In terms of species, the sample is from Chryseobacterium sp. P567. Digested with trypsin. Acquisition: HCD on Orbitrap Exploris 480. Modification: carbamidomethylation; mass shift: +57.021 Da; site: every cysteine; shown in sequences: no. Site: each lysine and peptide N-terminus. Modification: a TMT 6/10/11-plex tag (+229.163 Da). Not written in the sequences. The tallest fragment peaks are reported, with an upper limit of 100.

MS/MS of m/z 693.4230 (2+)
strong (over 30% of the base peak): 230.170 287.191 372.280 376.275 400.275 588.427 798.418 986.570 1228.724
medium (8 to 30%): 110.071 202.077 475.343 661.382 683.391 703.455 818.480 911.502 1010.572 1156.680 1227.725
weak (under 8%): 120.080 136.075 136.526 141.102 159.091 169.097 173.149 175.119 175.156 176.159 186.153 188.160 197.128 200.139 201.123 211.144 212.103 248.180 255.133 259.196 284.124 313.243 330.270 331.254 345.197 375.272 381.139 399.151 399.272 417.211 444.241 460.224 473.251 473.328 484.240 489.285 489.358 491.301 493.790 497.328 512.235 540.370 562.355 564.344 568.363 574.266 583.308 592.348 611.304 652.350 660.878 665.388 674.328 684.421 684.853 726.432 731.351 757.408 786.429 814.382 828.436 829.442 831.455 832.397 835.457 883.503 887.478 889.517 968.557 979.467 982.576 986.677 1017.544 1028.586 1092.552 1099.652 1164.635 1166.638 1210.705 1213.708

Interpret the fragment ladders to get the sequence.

For the precursor at m/z 693.4230 in charge state 2+, the neutral mass is 1384.831 Da.

Start at 19.018 (water plus a proton) and follow the y series from the C-terminus:
y1 376.275: +357.257 = K(+229.16)
y2 475.343: +99.068 = V
y3 588.427: +113.084 = L/I
y4 703.455: +115.028 = D
y5 818.480: +115.025 = D
y6 889.517: +71.037 = A
y7 986.570: +97.053 = P
y8 1099.652: +113.082 = L/I
From the last y ion to the whole peptide (MH+): 286.19 = G with the terminal +229.16

Reading from the N-terminal end, the b series starts at a proton (1.007):
b1 287.191: +286.184 = G with the terminal +229.16
b2 400.275: +113.084 = L/I
b3 497.328: +97.053 = P
b4 568.363: +71.035 = A
b5 683.391: +115.028 = D
b6 798.418: +115.027 = D
b7 911.502: +113.084 = L/I
b8 1010.572: +99.070 = V
The gap from the last b ion to the whole peptide (MH+, less water) is 357.26, which corresponds to K(+229.16)

The matched peptide is GIPADDLVK, calculated mass 1384.833 Da. The ladders do not distinguish L from I.

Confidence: very high
Ion assignments: y7 (986.570), b2 (400.275), a2 (372.280), b1 (287.191), tag ion (230.170), y1 (376.275), y3 (588.427), b6 (798.418), y4 (703.455), b5 (683.391), y2 (475.343), b7 (911.502), b8 (1010.572), y5 (818.480), int PADD (399.151), y6 (889.517), int PADDL (512.235), parent-18^2+ (684.421), y8 (1099.652), a1 (259.196), b4 (568.363), y7^2+ (493.790), int PAD (284.124), int PA (169.097), y7-18 (968.557), int PADDLV (611.304), int PA-28 (141.102), a8 (982.576), a4 (540.370), a7 (883.503), b3 (497.328), int IP (211.144)